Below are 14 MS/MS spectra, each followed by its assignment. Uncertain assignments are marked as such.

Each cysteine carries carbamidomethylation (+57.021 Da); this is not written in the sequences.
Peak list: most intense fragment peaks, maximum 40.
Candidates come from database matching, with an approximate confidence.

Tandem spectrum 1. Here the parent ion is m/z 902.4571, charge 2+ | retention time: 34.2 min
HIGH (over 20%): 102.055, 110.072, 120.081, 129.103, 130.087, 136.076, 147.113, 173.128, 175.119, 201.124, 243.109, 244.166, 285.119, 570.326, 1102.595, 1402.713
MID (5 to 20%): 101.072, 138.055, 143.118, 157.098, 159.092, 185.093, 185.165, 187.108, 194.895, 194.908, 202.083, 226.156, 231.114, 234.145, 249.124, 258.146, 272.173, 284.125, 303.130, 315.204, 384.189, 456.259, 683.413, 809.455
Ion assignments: 147.113 y1 +K; 244.166 y2 +P; 315.204 y3 +A; 570.326 y6 +PGT; 683.413 y7 +L; 1102.595 y10 +YQQ; 1402.713 y12 +NW; 202.083 b2 +SN; 303.130 b3 +T; 129.103 y1-H2O; 130.087 y1-NH3; 226.156 y2-H2O; 285.119 b3-H2O; 384.189 b4-H2O; 173.128 internal-TV-CO; 201.124 internal-TV; 101.072 Imm-Q; 136.076 Imm-Y; 159.092 Imm-W
Assignment: SNTVNWYQQLPGTAPK
Probability correct: 99%
Runners-up: -
Elemental formula: C81H122N22O25 | Error: +2.5 ppm | Matched intensity: 60% | Protein's organism: Homo sapiens

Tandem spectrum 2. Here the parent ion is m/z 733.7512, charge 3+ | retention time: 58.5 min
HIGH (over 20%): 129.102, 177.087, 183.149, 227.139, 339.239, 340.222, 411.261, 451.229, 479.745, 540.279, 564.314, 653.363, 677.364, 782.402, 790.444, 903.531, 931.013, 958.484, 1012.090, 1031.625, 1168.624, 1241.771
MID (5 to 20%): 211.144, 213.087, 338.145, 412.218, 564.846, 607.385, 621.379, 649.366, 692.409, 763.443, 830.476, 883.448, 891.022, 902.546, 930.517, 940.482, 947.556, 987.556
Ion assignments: 177.087 y2 +TG; 958.484 y9; 479.745 y9^2+; 1168.624 y11 +PL; 830.476 y15^2+; 930.517 y17^2+ +AE; 227.139 b2 +[Acetyl]-AL; 340.222 b3 +L; 411.261 b4 +A; 677.364 b6 +EH; 790.444 b7 +L; 903.531 b8 +L; 1031.625 b9 +K; 564.846 b10^2+ +P; 1241.771 b11 +L; 621.379 b11^2+; 891.022 b16^2+; 947.556 b17^2+ +I; 1012.090 b18^2+ +E; 940.482 y9-H2O; 649.366 a6; 183.149 internal-PL-CO; 211.144 internal-PL; 338.145 internal-AEH; 339.239 internal-LKP; 412.218 internal-PADK; 451.229 internal-LAEH; 540.279 internal-PADKQ; 653.363 internal-PADKQI; 931.013 y17^2+ isotope
Assignment: [Acetyl]-ALLAEHLLKPLPADKQIETG
Probability correct: 99%
Runners-up: -
Elemental formula: C100H167N25O30 | Error: +0.3 ppm | Matched intensity: 82% | Protein's organism: Homo sapiens

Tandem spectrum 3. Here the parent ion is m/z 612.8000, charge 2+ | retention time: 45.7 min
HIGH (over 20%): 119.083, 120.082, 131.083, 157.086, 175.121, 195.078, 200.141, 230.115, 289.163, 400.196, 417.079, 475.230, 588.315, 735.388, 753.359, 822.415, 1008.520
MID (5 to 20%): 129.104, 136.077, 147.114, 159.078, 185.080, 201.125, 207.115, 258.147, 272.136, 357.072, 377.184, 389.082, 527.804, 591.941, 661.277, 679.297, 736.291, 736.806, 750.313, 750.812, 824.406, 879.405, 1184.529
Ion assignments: 175.121 y1 +R; 289.163 y2 +N; 475.230 y4 +GE; 588.315 y5 +L; 735.388 y6 +F; 822.415 y7 +S; 1008.520 y9 +SV; 272.136 y2-NH3; 400.196 y3-H2O; 120.082 Imm-F
Assignment: TN[Deamidated]SVSFLGENR
Probability correct: 99%
Runners-up: -
Elemental formula: C51H81N15O20 | Error: +5.9 ppm | Matched intensity: 47% | Protein's organism: Homo sapiens

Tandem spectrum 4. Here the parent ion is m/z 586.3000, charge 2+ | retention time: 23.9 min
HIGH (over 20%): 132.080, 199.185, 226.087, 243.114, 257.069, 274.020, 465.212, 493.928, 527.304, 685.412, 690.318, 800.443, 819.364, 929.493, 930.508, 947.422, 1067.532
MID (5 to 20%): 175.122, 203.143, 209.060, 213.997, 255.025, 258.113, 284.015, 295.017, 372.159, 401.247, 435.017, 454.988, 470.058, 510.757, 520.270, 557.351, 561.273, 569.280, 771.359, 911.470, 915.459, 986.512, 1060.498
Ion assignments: 175.122 y1 +R; 771.359 b6; 520.270 y8-H2O^2+
Assignment: [Carbamyl]-AKEDQREPR
Probability correct: 50%
Runners-up: SGFEGMFIRK 10%; other 40%

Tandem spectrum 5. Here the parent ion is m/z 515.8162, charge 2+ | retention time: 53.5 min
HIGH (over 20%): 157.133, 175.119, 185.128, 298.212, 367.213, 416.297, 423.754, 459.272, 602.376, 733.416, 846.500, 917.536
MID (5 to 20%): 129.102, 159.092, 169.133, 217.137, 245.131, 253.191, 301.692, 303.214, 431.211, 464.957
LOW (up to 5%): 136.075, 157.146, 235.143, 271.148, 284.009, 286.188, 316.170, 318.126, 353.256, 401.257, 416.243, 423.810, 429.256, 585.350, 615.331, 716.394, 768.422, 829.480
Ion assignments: 175.119 y1 +R; 303.214 y2 +K; 416.297 y3 +L; 602.376 y4 +W; 301.692 y4^2+; 733.416 y5 +M; 367.213 y5^2+; 846.500 y6 +L; 423.754 y6^2+; 917.536 y7 +A; 459.272 y7^2+; 185.128 b2 +LA; 298.212 b3 +L; 429.256 b4 +M; 615.331 b5 +W; 286.188 y2-NH3; 585.350 y4-NH3; 716.394 y5-NH3; 829.480 y6-NH3; 157.133 a2; 401.257 a4; 217.137 internal-LM-CO; 245.131 internal-LM; 316.170 internal-ALM; 318.126 internal-MW; 431.211 internal-LMW; 159.092 Imm-W
Assignment: LALMWLKR
Probability correct: 99%
Runners-up: -
Elemental formula: C49H83N13O9S | Error: +2.0 ppm | Matched intensity: 92% | Protein's organism: Homo sapiens

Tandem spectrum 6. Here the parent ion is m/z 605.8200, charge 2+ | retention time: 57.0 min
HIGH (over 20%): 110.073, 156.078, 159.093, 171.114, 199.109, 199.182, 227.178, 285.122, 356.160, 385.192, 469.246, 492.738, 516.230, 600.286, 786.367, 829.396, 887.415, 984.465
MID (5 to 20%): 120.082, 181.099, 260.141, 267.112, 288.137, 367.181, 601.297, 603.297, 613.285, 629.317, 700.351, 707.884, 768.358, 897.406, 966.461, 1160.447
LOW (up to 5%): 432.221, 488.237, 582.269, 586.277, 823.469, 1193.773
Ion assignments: 156.078 y1 +H; 285.122 y2 +E; 356.160 y3 +A; 469.246 y4 +L; 600.286 y5 +M; 786.367 y6 +W; 887.415 y7 +T; 984.465 y8 +P; 492.738 y8^2+; 227.178 b2 +IL; 267.112 y2-H2O; 768.358 y6-H2O; 966.461 y8-H2O; 199.182 a2; 171.114 internal-PT-CO; 181.099 internal-PT-H2O; 199.109 internal-PT; 260.141 internal-TW-CO; 288.137 internal-TW; 367.181 internal-PTW-H2O; 385.192 internal-PTW; 516.230 internal-PTWM; 629.317 internal-PTWML; 700.351 internal-PTWMLA; 110.073 Imm-H; 159.093 Imm-W
Assignment: ILPTWMLAEH
Probability correct: 90%
Runners-up: -
Elemental formula: C57H87N13O14S | Error: +3.2 ppm | Matched intensity: 89% | Protein's organism: Homo sapiens

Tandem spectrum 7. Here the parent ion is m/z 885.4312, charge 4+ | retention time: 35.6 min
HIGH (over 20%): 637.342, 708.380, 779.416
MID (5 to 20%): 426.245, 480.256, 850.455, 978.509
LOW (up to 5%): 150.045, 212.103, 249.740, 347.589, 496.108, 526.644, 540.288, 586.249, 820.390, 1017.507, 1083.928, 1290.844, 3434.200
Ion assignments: 426.245 y4; 540.288 y5 +N; 637.342 y6 +P; 708.380 y7 +A; 779.416 y8 +A; 850.455 y9 +A; 978.509 y11 +GA; 480.256 b5; 820.390 b9; 212.103 b3-H2O
Assignment: AASHLPGADLRPGETTGANSAGGPTSDAGAAAAPNPGPR as its M+1 isotope
Probability correct: 55%
Runners-up: other 45%

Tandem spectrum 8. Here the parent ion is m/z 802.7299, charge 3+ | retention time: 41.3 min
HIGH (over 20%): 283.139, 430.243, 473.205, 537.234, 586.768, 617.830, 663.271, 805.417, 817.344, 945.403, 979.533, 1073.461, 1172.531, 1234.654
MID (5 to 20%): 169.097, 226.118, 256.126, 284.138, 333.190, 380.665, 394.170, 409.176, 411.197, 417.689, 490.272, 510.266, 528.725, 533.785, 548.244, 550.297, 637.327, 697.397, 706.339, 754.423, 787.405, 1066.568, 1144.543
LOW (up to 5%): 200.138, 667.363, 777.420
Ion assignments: 333.190 y2 +WK; 430.243 y3 +P; 697.397 y6 +PAV; 754.423 y7 +G; 979.533 y9 +PQ; 490.272 y9^2+; 1066.568 y10 +S; 533.785 y10^2+; 1234.654 y12 +PA; 617.830 y12^2+; 667.363 y13^2+ +V; 548.244 b4; 663.271 b5 +D; 380.665 b6^2+ +P; 817.344 b7 +G; 409.176 b7^2+; 945.403 b8 +Q; 473.205 b8^2+; 1073.461 b9 +Q; 537.234 b9^2+; 1172.531 b10 +V; 586.768 b10^2+; 528.725 b9-NH3^2+; 169.097 internal-PA; 226.118 internal-PQ; 256.126 internal-PAS; 283.139 internal-PGQ; 284.138 internal-PW; 411.197 internal-PGQQ; 510.266 internal-PGQQV; 550.297 internal-PQGPAV
Assignment: REFDDPGQQVPASPQGPAVPWK
Probability correct: 99%
Runners-up: -
Elemental formula: C108H160N30O33 | Error: -3.5 ppm | Matched intensity: 89% | Protein's organism: Homo sapiens

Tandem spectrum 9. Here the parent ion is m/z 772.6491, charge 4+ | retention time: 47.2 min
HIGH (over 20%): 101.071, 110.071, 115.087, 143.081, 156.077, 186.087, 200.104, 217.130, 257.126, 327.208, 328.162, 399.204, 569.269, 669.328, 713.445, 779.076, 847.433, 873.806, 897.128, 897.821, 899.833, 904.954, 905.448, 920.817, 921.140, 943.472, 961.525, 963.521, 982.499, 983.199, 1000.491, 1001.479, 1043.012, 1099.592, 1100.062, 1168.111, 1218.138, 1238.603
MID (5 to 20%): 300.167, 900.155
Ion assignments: 156.077 y1 +H; 569.269 y11^2+; 669.328 y13^2+ +VT; 847.433 y17^2+; 1043.012 y20^2+ +YLD; 897.128 y26^3+; 920.817 y27^3+ +A; 982.499 y29^3+ +GQ; 143.081 b2 +AA; 200.104 b3 +G; 328.162 b4 +Q; 399.204 b5 +A; 115.087 a2; 300.167 a4; 186.087 internal-GQ; 257.126 internal-AGQ; 101.071 Imm-Q; 110.071 Imm-H
Assignment: AAGQAAALVHIYLDGSVLVTHGGIEM[Oxidation]GQGVH
Probability correct: 90%
Runners-up: -
Elemental formula: C135H215N39O42S | Error: +2.1 ppm | Matched intensity: 55% | Protein's organism: Homo sapiens

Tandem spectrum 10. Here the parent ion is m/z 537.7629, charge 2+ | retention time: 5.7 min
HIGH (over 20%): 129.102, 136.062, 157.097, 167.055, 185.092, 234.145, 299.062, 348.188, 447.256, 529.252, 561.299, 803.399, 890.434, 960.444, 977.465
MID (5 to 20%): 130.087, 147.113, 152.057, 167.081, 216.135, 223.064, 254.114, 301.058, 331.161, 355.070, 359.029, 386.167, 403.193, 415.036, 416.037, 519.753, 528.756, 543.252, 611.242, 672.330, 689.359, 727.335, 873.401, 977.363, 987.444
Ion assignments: 147.113 y1 +K; 234.145 y2 +S; 348.188 y3 +N; 447.256 y4 +V; 561.299 y5 +N; 689.359 y6 +Q; 803.399 y7 +N; 890.434 y8 +S; 977.465 y9 +S; 185.092 b2 +PS; 386.167 b4 +SN; 727.335 b7 +QNV; 129.102 y1-H2O; 130.087 y1-NH3; 216.135 y2-H2O; 331.161 y3-NH3; 672.330 y6-NH3; 873.401 y8-NH3; 960.444 y9-NH3; 167.081 b2-H2O; 254.114 b3-H2O; 611.242 b6-NH3; 157.097 a2; 528.756 parent-H2O^2+; 529.252 parent-NH3^2+
Assignment: PSSNQNVNSK
Probability correct: 99%
Runners-up: -
Elemental formula: C42H71N15O18 | Error: +1.0 ppm | Matched intensity: 76% | Protein's organism: Homo sapiens

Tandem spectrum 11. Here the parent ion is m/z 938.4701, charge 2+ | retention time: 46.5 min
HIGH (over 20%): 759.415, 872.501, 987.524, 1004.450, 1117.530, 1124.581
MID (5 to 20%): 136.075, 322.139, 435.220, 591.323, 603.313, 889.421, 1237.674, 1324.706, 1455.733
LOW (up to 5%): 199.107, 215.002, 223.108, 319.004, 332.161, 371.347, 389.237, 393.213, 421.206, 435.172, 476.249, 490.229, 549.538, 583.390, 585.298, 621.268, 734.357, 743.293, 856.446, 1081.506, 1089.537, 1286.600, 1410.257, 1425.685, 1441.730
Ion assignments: 435.220 y4; 591.323 y5 +R; 759.415 y7 +PA; 872.501 y8 +L; 987.524 y9 +D; 1124.581 y10 +H; 1237.674 y11 +L; 1324.706 y12 +S; 1455.733 y13 +M; 421.206 b4; 889.421 b8; 1004.450 b9 +D; 1117.530 b10 +L; 1441.730 b13 +PAR; 332.161 b3-H2O; 621.268 b6-H2O; 734.357 b7-H2O; 393.213 a4; 1089.537 a10; 199.107 internal-PT; 322.139 internal-SYA; 136.075 Imm-Y
Assignment: VSYAMSLHDLPARPTAF
Probability correct: 99%
Runners-up: -
Elemental formula: C85H130N22O24S | Error: -4.9 ppm | Matched intensity: 88% | Protein's organism: Homo sapiens

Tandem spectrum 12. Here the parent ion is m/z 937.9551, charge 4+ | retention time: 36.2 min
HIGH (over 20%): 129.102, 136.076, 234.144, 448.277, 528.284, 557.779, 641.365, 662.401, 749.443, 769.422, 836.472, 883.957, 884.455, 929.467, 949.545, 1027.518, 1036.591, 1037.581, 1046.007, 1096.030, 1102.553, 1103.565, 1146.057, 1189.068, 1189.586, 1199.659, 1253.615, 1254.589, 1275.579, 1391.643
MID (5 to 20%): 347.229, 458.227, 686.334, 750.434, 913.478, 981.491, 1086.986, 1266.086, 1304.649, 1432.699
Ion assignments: 234.144 y2 +SK; 347.229 y3 +L; 448.277 y4 +T; 662.401 y6 +TL; 749.443 y7 +S; 836.472 y8 +S; 949.545 y9 +L; 1036.591 y10 +S; 1199.659 y11 +Y; 1096.030 y20^2+; 1189.068 y22^2+ +SV; 1253.615 y23^2+ +E; 528.284 b5; 641.365 b6 +L; 769.422 b7 +Q; 913.478 b9 +SG; 1027.518 b10 +N; 557.779 b11^2+ +S; 686.334 b13^2+ +QE; 129.102 y1-H2O; 1266.086 b24-H2O^2+; 1391.643 b26-NH3^2+; 458.227 internal-VTEQ; 136.076 Imm-Y
Assignment: KVDNALQSGNSQESVTEQDSKDSTYSLSSTLTLSK as its M+1 isotope
Probability correct: 55%
Runners-up: KVDNALQSGNSQESVTEQ[Deamidated]DSKDSTYSLSSTLTLSK 35%

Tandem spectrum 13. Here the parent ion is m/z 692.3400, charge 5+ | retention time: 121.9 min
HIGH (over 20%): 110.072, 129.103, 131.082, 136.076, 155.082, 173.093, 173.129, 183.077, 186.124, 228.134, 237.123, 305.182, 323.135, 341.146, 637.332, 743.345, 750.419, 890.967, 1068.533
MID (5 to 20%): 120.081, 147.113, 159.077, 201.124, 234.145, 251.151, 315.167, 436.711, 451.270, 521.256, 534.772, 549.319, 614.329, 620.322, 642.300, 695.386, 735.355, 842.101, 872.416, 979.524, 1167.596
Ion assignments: 147.113 y1 +K; 234.145 y2 +S; 305.182 y3 +A; 521.256 y5 +TD; 620.322 y6 +V; 735.355 y7 +D; 872.416 y8 +H; 436.711 y8^2+; 1068.533 y10 +PV; 534.772 y10^2+; 1167.596 y11 +V; 890.967 y17^2+; 129.103 y1-H2O; 183.077 b2-H2O; 341.146 b4-H2O; 173.093 a2; 131.082 internal-GT-CO; 155.082 internal-PG; 159.077 internal-GT; 173.129 internal-SL-CO; 201.124 internal-SL; 228.134 internal-LN; 315.167 internal-SLN; 614.329 internal-PGSPFK; 110.072 Imm-H; 120.081 Imm-F; 136.076 Imm-Y
Assignment: EAGTYSLNVTYGGHQVPGSPFKVPVHDVTDASK
Probability correct: 90%
Runners-up: -
Elemental formula: C154H233N41O50 | Error: -9.1 ppm | Matched intensity: 75% | Protein's organism: Homo sapiens

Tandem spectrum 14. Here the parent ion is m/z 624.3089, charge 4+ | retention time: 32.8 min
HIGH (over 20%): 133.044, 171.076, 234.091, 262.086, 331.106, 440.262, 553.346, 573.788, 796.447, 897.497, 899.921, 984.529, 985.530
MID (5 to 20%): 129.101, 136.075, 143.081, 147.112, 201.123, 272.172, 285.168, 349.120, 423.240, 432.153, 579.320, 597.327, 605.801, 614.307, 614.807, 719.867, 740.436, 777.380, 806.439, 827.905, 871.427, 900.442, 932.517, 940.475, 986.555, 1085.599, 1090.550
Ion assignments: 272.172 y2 +PR; 440.262 y4 +PA; 553.346 y5 +I; 796.447 y7 +GW; 897.497 y8 +T; 984.529 y9 +S; 423.240 y4-NH3; 614.307 y11-H2O^2+; 331.106 internal-CTS-H2O; 349.120 internal-CTS; 133.044 Imm-C(cam); 136.075 Imm-Y; 614.807 y11-H2O^2+ isotope; 985.530 y9 isotope
Assignment: [Acetyl]-FYPATRGNTAKCTSTGWIPAPR
Probability correct: 90%
Runners-up: -
Elemental formula: C111H168N32O32S | Error: -6.3 ppm | Matched intensity: 48% | Protein's organism: Homo sapiens

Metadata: The sample was sourced from Homo sapiens. The experiment used HCD for fragmentation.